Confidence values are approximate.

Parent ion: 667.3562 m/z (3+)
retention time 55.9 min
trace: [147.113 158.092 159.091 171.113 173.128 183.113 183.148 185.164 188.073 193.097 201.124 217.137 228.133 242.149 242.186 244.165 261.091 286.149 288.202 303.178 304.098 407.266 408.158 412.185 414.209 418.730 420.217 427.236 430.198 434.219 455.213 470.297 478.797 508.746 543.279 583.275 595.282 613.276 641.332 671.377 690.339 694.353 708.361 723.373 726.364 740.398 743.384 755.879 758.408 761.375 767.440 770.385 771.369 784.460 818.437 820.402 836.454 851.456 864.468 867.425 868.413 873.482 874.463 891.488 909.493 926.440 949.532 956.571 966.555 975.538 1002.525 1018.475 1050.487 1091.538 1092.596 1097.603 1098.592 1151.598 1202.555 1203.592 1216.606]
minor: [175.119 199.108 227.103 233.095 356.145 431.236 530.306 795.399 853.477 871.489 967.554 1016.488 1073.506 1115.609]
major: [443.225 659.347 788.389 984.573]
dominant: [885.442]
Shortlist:
* LKLDNSLSLMPEEVQQR [0.99]
Molecular formula: C85H146N24O29S; Calculated monoisotopic mass: 1999.0408 Da; Precursor mass error: +3.0 ppm; Matched intensity: 76%; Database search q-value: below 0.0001
Ion assignments: 885.442 is y(7); 443.225 is y(7)++; 659.347 is y(5); 984.573 is b(9); 788.389 is y(6); 530.306 is y(4); 853.477 is b(8)-H2O; 871.489 is b(8); 227.103 is PE internal; 431.236 is y(3); 199.108 is PE-CO internal; 175.119 is y(1); 1115.609 is b(10); 1016.488 is y(8); 356.145 is PEE internal; 967.554 is b(9)-NH3; 966.555 is b(9)-H2O; 173.128 is SL-CO internal; 201.124 is SL internal; 868.413 is y(7)-NH3; 671.377 is b(6); 434.219 is y(7)-H2O++; 784.460 is b(7); 508.746 is y(8)++; 303.178 is y(2); 770.385 is y(6)-H2O; 455.213 is PEEV internal; 242.186 is b(2); 1097.603 is b(10)-H2O; 771.369 is y(6)-NH3; 867.425 is y(7)-H2O; 1098.592 is b(10)-NH3; 228.133 is VQ internal; 414.209 is y(3)-NH3; 183.113 is SL-H2O internal; 641.332 is y(5)-H2O; 286.149 is y(2)-NH3; 158.092 is y(1)-NH3; 1216.606 is y(10); 470.297 is b(4); 583.275 is PEEVQ internal

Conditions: Derived from Maribacter sp. MAR_2009_72. Sample details: strain: MAR_2009_72 (DSM 29384); material: cells; medium: HaHa_100V with 0.3 g/L casamino acids; treatment: galactose; dose: 2 g/L; time: harvest at OD600 0.25. Proteins were proteolysed with trypsin. Fragmentation was carried out by HCD, with Q Exactive HF as the instrument.